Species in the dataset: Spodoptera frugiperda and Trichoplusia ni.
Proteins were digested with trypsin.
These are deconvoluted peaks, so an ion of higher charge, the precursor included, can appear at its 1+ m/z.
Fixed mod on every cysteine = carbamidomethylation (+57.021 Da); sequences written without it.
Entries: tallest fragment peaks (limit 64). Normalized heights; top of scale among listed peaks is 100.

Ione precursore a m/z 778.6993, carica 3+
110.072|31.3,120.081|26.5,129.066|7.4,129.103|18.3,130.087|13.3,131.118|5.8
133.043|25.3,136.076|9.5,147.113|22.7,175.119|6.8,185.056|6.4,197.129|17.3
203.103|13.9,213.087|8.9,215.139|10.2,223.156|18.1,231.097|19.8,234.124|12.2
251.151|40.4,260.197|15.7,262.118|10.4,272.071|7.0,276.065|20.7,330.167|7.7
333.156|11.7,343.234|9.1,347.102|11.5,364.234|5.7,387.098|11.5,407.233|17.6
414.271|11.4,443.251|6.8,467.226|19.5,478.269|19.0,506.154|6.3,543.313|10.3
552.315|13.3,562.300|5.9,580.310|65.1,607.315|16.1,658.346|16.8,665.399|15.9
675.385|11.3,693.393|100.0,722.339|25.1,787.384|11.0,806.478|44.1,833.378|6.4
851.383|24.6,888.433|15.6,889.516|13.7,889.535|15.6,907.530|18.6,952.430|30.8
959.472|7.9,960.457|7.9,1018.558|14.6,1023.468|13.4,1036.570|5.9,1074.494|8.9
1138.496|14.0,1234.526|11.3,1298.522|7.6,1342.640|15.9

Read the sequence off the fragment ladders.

The neutral mass calculated from the precursor m/z 778.6993 and charge 3+ is 2333.076 Da.

y series, C-terminal end first, starting from the mass of water plus a proton (19.018):
y1 147.113: +128.095 = K
y2 260.197: +113.084 = L/I
y3 407.233: +147.036 = M(+15.99)
y4 478.269: +71.036 = A
y5 607.315: +129.046 = E
y6 722.339: +115.024 = D
y7 851.383: +129.044 = E
y8 952.430: +101.047 = T
y9 1023.468: +71.038 = A
y10 1138.496: +115.028 = D
y11 1298.522: +160.026 = C(+57.02)
The last y ion falls 1035.56 short of MH+, which corresponds to a gap of unknown composition

The b series is read from the N-terminus and starts from a proton (1.007):
b2 251.151: +250.144 = possibly H + L/I
b4 467.226: +216.075 = possibly D + T, or E + S
b5 580.310: +113.084 = L/I
b6 693.393: +113.083 = L/I
b7 806.478: +113.085 = L/I
b8 907.530: +101.052 = T
b9 1036.570: +129.040 = E

So far the sequence reads [250.144 Da][216.075 Da]LLLTECDATEDEAM[Oxidation]LK, with masses in place of the unread parts. Mass does not tell L from I, so L stands for either.

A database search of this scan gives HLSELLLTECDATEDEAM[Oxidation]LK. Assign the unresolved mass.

250.144 = HL (calculated 250.143)
216.075 = SE (calculated 216.075)
Whole peptide: calculated 2333.077 Da, measured 2333.076.

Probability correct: 0.99
Annotation:
147.11  y1
260.20  y2
407.23  y3
478.27  y4
607.32  y5
722.34  y6
851.38  y7
952.43  y8
1023.47  y9
1138.50  y10
1298.52  y11
251.15  b2
467.23  b4
580.31  b5
693.39  b6
806.48  b7
907.53  b8
1036.57  b9
129.10  y1-H2O
130.09  y1-NH3
343.23  y3-CH4SO
414.27  y4-CH4SO
543.31  y5-CH4SO
658.35  y6-CH4SO
787.38  y7-CH4SO
833.38  y7-H2O
888.43  y8-CH4SO
959.47  y9-CH4SO
1074.49  y10-CH4SO
1234.53  y11-CH4SO
562.30  b5-H2O
675.39  b6-H2O
889.52  b8-H2O
1018.56  b9-H2O
223.16  a2
552.32  a5
665.40  a6
197.13  internal-LT-H2O
203.10  internal-TE-CO
213.09  internal-TE-H2O
215.14  internal-LT
231.10  internal-TE
276.07  internal-CD
330.17  internal-LSE
347.10  internal-CDA
443.25  internal-LSEL
506.15  internal-TECD
110.07  imm. H
133.04  imm. C(cam)